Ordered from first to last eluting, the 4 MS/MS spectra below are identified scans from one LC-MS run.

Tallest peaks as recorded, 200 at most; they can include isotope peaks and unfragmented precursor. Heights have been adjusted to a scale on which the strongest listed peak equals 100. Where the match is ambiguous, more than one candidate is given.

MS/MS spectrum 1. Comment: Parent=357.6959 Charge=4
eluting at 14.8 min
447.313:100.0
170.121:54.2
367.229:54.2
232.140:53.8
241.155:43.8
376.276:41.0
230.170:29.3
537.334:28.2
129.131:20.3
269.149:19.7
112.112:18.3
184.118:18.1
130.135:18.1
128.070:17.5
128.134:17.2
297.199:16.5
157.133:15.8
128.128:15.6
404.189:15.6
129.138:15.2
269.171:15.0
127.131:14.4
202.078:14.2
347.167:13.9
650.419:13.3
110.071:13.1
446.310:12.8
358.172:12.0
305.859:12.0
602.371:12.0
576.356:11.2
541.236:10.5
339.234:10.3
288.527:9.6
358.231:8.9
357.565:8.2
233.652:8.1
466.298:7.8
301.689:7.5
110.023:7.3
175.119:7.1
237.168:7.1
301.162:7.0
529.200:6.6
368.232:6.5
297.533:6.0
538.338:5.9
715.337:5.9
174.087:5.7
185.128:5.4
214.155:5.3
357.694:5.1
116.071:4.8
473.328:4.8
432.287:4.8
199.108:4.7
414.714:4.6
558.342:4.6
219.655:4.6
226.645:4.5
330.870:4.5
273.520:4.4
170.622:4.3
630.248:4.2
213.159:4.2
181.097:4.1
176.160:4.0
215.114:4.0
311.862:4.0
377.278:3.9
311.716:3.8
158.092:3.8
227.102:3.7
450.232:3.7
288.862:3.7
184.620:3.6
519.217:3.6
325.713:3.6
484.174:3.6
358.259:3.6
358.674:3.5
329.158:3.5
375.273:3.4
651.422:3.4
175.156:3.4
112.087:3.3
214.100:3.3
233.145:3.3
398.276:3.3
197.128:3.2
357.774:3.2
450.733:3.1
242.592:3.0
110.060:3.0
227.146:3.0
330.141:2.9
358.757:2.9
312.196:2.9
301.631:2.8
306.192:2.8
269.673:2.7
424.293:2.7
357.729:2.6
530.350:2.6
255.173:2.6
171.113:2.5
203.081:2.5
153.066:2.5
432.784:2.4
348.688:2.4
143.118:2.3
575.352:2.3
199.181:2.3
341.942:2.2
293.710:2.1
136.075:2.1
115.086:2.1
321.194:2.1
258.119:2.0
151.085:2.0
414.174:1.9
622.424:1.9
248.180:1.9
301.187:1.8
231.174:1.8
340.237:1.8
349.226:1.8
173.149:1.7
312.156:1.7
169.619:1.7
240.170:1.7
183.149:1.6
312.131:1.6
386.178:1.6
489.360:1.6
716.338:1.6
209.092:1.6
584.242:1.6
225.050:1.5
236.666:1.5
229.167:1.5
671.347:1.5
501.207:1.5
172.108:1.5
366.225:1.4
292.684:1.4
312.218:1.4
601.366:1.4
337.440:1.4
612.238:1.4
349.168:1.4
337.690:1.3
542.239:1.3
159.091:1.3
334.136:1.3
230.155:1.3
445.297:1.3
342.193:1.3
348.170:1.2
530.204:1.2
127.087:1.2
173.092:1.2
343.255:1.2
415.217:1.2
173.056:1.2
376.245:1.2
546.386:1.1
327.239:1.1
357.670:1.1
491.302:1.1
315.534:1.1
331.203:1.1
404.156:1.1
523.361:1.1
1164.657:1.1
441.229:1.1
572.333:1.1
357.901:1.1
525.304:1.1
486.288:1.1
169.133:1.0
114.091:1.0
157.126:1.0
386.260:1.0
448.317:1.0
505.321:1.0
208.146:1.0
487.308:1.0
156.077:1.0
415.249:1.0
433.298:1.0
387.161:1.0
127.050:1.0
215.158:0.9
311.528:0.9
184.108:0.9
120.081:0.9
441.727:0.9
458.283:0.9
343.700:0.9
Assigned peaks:
175.119  y1
232.140  y2
367.229  b1
184.118  b1++
466.298  b2
233.652  b2++
537.334  b3
269.171  b3++
650.419  b4
325.713  b4++
158.092  y1-NH3
215.114  y2-NH3
329.158  y3-NH3
386.178  y4-NH3
501.207  y5-NH3
339.234  a1
622.424  a4
357.694  parent++++
110.071  immonium H
112.087  immonium R-NH3
230.170  whole tag
127.131  reporter ion
128.128  reporter ion
128.134  reporter ion
129.131  reporter ion
129.138  reporter ion
130.135  reporter ion
184.620  b1++ 13C
231.174  whole tag 13C
233.145  y2 13C
269.673  b3++ 13C
340.237  a1 13C
368.232  b1 13C
538.338  b3 13C
651.422  b4 13C
Peptide: [+229.1629]-HVAIIM[+15.9949]DGNGR (fairly high)
PTMs: a TMT 6/10/11-plex tag on the N-terminus and oxidation on M6
Error: -0.6 ppm
Observed mass: 1426.754 Da
Order not shown by the fragments: I5-N9

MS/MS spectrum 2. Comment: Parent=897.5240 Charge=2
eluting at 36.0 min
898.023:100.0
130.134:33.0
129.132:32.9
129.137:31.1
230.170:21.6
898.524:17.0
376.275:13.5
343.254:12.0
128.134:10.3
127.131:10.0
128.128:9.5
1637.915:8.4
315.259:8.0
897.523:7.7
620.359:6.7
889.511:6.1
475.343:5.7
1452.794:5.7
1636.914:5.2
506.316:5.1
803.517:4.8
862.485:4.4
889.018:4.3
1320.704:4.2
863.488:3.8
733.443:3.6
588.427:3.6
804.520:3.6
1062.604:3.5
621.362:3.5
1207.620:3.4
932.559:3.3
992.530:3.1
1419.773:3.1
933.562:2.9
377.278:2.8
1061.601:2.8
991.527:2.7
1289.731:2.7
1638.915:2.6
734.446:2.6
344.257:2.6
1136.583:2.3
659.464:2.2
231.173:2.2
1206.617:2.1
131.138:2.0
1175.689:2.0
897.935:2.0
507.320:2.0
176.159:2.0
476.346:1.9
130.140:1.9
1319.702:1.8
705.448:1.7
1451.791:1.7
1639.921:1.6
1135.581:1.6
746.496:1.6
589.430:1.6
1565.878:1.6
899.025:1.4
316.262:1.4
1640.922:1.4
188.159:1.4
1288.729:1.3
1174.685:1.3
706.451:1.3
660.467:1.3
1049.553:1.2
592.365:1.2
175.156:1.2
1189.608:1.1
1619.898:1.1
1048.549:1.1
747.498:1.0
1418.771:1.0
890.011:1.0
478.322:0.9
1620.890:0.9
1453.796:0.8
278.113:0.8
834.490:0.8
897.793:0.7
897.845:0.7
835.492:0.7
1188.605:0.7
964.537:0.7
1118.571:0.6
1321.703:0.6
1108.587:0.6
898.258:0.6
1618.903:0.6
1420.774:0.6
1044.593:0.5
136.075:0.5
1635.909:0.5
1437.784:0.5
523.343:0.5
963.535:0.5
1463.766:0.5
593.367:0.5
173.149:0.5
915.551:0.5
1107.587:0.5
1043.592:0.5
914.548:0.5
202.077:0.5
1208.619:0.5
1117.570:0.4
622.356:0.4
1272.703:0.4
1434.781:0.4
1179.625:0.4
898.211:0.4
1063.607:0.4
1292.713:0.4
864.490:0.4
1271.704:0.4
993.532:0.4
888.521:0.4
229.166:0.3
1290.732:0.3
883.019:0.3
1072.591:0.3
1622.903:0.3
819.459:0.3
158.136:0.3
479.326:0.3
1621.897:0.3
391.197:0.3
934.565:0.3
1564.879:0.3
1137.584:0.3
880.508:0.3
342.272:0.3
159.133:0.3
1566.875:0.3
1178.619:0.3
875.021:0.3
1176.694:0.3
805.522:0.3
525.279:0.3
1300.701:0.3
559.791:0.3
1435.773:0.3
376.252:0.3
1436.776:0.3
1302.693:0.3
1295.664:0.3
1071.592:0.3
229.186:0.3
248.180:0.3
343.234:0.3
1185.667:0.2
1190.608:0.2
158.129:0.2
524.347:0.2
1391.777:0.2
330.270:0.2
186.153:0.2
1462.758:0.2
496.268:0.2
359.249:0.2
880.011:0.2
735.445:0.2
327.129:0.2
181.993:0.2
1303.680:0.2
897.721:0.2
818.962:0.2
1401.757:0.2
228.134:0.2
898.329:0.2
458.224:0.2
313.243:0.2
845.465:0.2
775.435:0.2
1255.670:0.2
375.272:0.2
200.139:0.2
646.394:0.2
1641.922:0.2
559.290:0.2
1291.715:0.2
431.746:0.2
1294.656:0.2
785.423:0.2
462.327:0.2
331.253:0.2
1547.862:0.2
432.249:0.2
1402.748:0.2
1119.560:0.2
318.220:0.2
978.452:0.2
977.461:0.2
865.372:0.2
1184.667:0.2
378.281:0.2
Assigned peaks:
376.275  y1
475.343  y2
588.427  y3
659.464  y4
746.496  y5
803.517  y6
932.559  y7
1061.601  y8
1174.685  y9
1288.729  y10
1451.791  y11
343.254  b1
506.316  b2
620.359  b3
733.443  b4
862.485  b5
991.527  b6
1048.549  b7
1135.581  b8
1206.617  b9
1319.702  b10
1418.771  b11
359.249  y1-NH3
914.548  y7-H2O
1043.592  y8-H2O
1271.704  y10-NH3
845.465  b5-NH3
1117.570  b8-H2O
1188.605  b9-H2O
315.259  a1
478.322  a2
592.365  a3
705.448  a4
834.490  a5
963.535  a6
1107.587  a8
1178.619  a9
1291.715  a10
888.521  parent-H2O++
897.523  parent++
200.139  NL-CO internal
228.134  NL internal
278.113  YN internal
391.197  YNL internal
136.075  immonium Y
230.170  whole tag
127.131  reporter ion
128.128  reporter ion
128.134  reporter ion
129.132  reporter ion
129.137  reporter ion
130.134  reporter ion
130.140  reporter ion
131.138  reporter ion
231.173  whole tag 13C
316.262  a1 13C
344.257  b1 13C
377.278  y1 13C
378.281  y1 13C2
476.346  y2 13C
479.326  a2 13C
507.320  b2 13C
589.430  y3 13C
593.367  a3 13C
621.362  b3 13C
660.467  y4 13C
706.451  a4 13C
734.446  b4 13C
735.445  b4 13C2
747.498  y5 13C
804.520  y6 13C
805.522  y6 13C2
835.492  a5 13C
863.488  b5 13C
864.490  b5 13C2
915.551  y7-H2O 13C
933.562  y7 13C
934.565  y7 13C2
992.530  b6 13C
993.532  b6 13C2
1044.593  y8-H2O 13C
1049.553  b7 13C
1062.604  y8 13C
1063.607  y8 13C2
1108.587  a8 13C
1179.625  a9 13C
1272.703  y10-NH3 13C
Peptide: [+229.1629]-IYNLEEGSALVK[+229.1629] (high)
PTMs: a TMT 6/10/11-plex tag on the N-terminus and a TMT 6/10/11-plex tag on K12
Error: -0.3 ppm
Observed mass: 1793.033 Da
Order not shown by the fragments: none

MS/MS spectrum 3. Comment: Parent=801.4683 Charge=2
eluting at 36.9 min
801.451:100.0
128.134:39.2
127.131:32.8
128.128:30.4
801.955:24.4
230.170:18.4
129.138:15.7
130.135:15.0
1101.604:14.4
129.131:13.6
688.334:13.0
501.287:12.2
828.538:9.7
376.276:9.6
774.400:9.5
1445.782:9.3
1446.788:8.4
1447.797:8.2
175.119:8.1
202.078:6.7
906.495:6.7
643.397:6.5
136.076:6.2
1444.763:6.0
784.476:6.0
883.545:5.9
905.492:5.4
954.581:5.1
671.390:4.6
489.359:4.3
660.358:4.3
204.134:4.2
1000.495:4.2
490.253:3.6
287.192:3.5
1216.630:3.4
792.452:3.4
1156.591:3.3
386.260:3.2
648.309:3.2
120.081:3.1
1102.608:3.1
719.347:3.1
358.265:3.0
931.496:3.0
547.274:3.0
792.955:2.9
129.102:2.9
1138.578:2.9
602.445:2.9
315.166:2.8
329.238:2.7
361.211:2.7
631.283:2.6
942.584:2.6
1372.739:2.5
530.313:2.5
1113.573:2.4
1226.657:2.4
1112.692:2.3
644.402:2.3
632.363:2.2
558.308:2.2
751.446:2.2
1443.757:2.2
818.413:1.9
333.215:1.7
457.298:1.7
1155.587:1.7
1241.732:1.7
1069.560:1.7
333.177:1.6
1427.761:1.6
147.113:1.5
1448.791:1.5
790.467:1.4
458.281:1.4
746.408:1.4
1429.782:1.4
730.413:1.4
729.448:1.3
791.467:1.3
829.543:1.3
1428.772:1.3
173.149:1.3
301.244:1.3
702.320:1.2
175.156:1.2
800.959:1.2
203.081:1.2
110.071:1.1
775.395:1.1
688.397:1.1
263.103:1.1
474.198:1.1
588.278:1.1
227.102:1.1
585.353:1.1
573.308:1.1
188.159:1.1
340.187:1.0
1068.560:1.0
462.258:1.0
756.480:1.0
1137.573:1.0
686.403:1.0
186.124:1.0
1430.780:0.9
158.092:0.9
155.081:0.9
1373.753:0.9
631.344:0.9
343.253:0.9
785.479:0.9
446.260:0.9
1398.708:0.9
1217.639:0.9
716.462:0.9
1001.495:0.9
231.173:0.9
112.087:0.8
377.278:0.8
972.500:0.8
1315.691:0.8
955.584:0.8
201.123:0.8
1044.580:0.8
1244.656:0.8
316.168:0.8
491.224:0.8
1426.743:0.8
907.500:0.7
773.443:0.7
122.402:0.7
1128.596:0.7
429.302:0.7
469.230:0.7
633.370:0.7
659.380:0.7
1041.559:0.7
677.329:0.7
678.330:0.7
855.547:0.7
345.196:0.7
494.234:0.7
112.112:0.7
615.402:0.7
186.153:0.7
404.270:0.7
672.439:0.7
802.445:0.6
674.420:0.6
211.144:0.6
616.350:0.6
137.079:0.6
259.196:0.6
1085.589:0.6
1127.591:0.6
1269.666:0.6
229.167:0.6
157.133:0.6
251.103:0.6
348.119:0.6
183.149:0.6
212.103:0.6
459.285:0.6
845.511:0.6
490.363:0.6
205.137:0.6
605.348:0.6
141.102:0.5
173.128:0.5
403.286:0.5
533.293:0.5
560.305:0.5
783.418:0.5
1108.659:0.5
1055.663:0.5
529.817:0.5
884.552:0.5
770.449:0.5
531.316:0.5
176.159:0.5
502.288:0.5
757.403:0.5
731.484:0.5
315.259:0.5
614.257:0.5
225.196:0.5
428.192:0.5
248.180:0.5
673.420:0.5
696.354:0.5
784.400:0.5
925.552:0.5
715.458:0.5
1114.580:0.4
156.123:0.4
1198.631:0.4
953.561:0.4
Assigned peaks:
376.276  y1
489.359  y2
602.445  y3
731.484  y4
828.538  y5
942.584  y6
1055.663  y7
1112.692  y8
1241.732  y9
361.211  b1
490.253  b2
547.274  b3
660.358  b4
774.400  b5
1000.495  b7
1113.573  b8
1226.657  b9
358.265  y1-H2O
925.552  y6-NH3
333.215  a1
462.258  a2
632.363  a4
746.408  a5
972.500  a7
1085.589  a8
340.187  PEI internal
230.170  whole tag
127.131  reporter ion
128.128  reporter ion
128.134  reporter ion
129.131  reporter ion
129.138  reporter ion
130.135  reporter ion
231.173  whole tag 13C
377.278  y1 13C
490.363  y2 13C
633.370  a4 13C
829.543  y5 13C
1001.495  b7 13C
1114.580  b8 13C
Peptide: [+229.1629]-MEGLNPEILK[+229.1629] (high)
PTMs: a TMT 6/10/11-plex tag on the N-terminus and a TMT 6/10/11-plex tag on K10
Error: -2.7 ppm
Observed mass: 1600.922 Da
Order not shown by the fragments: none

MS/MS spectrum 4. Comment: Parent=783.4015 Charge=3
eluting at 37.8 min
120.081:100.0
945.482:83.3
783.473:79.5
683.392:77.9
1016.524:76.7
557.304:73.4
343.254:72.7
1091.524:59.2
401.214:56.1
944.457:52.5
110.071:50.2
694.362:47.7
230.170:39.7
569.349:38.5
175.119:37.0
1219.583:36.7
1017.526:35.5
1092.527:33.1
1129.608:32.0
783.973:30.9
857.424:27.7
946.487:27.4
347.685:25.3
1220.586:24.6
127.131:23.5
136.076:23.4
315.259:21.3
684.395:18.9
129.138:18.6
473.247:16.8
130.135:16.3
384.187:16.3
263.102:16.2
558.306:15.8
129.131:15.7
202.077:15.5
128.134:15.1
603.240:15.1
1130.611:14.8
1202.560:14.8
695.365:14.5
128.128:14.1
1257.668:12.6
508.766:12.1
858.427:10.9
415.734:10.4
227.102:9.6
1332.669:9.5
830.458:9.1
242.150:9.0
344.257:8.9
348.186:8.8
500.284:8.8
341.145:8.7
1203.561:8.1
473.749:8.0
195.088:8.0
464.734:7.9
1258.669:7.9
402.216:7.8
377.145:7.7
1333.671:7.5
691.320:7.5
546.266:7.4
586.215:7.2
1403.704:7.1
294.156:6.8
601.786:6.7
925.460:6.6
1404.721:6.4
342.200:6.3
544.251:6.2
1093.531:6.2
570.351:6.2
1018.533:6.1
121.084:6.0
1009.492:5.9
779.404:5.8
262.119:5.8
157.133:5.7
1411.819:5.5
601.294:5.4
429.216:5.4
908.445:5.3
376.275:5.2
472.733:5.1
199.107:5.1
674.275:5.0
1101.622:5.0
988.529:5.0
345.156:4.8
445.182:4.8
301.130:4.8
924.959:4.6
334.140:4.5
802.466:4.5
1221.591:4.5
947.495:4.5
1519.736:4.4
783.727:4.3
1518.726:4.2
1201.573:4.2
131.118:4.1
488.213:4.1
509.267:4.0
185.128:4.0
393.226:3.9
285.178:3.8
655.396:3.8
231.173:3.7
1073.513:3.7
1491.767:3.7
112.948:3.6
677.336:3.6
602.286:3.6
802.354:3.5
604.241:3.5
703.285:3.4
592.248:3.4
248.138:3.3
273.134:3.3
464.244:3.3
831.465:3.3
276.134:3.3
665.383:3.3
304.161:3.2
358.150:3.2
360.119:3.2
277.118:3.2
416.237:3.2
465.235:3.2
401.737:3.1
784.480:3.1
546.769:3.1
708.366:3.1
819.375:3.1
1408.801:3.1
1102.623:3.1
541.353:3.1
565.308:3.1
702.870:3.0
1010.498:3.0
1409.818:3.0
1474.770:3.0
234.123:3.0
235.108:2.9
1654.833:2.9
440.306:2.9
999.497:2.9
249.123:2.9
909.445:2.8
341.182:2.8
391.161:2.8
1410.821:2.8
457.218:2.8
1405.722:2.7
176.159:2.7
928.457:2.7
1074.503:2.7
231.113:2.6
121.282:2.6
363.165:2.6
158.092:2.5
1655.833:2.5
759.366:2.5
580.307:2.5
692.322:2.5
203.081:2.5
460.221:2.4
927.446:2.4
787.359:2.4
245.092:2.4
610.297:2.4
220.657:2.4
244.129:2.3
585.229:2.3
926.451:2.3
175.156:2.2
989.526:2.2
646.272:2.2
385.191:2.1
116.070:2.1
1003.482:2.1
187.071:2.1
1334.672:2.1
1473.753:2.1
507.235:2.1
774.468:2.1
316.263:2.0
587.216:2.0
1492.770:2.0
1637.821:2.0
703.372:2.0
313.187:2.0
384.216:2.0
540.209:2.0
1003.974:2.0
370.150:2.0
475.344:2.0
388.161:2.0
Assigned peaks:
175.119  y1
304.161  y2
401.214  y3
500.284  y4
557.304  y5
694.362  y6
347.685  y6++
857.424  y7
429.216  y7++
944.457  y8
472.733  y8++
1091.524  y9
546.266  y9++
1219.583  y10
610.297  y10++
1332.669  y11
1403.704  y12
1518.726  y13
1003.482  y17++
343.254  b1
440.306  b2
569.349  b3
683.392  b4
830.458  b5
945.482  b6
1016.524  b7
1129.608  b8
1257.668  b9
1491.767  b11
1654.833  b12
924.959  b14++
158.092  y1-NH3
384.187  y3-NH3
677.336  y6-NH3
926.451  y8-H2O
1073.513  y9-H2O
1074.503  y9-NH3
1201.573  y10-H2O
1202.560  y10-NH3
601.294  y10-H2O++
601.786  y10-NH3++
665.383  b4-H2O
928.457  b6-NH3
999.497  b7-NH3
1473.753  b11-H2O
315.259  a1
541.353  a3
655.396  a4
802.466  a5
988.529  a7
157.133  AL-CO internal
185.128  AL internal
187.071  DA internal
195.088  HG internal
199.107  PE-CO internal
227.102  PE internal
234.123  NF-CO internal
235.108  FS internal
242.150  LQ internal
248.138  QF-CO internal
262.119  NF internal
263.102  FD internal
273.134  YH-CO internal
276.134  QF internal
294.156  HGV internal
301.130  YH internal
313.187  ALQ internal
334.140  FDA internal
341.145  PEN internal
345.156  QFS-H2O internal
358.150  YHG internal
363.165  QFS internal
370.150  SYH-H2O internal
377.145  NFD internal
388.161  SYH internal
391.161  ENF internal
445.182  SYHG internal
457.218  YHGV internal
488.213  PENF internal
603.240  PENFD internal
674.275  PENFDA internal
110.071  immonium H
120.081  immonium F
136.076  immonium Y
230.170  whole tag
127.131  reporter ion
128.128  reporter ion
128.134  reporter ion
129.131  reporter ion
129.138  reporter ion
130.135  reporter ion
121.084  immonium F 13C
231.173  whole tag 13C
316.263  a1 13C
344.257  b1 13C
348.186  y6++ 13C
385.191  y3-NH3 13C
402.216  y3 13C
546.769  y9++ 13C
558.306  y5 13C
570.351  b3 13C
602.286  y10-NH3++ 13C
604.241  PENFD internal 13C
684.395  b4 13C
695.365  y6 13C
831.465  b5 13C
858.427  y7 13C
925.460  b14++ 13C
927.446  y8-H2O 13C
946.487  b6 13C
947.495  b6 13C2
989.526  a7 13C
1017.526  b7 13C
1018.533  b7 13C2
1092.527  y9 13C
1093.531  y9 13C2
1130.611  b8 13C
1203.561  y10-NH3 13C
1220.586  y10 13C
1221.591  y10 13C2
1258.669  b9 13C
1333.671  y11 13C
1334.672  y11 13C2
1492.770  b11 13C
1519.736  y13 13C
1655.833  b12 13C
Peptide: [+229.1629]-LPENFDALQFSYHGVPER (high)
PTMs: a TMT 6/10/11-plex tag on the N-terminus
Error: +1.1 ppm
Observed mass: 2347.183 Da
Order not shown by the fragments: none

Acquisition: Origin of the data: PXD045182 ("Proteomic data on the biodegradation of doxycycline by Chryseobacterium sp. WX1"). The sample is from Chryseobacterium sp. P567. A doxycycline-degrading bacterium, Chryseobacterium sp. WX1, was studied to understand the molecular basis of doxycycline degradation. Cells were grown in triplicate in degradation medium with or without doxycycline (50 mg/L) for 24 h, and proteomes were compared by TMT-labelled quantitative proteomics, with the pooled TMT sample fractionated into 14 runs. Recorded for this sample: strain: WX1; material: cells; time: 24 h; medium: doxycycline degradation medium. Proteins were digested with trypsin. The peptide ions were fragmented by HCD; the mass spectrometer was Orbitrap Exploris 480.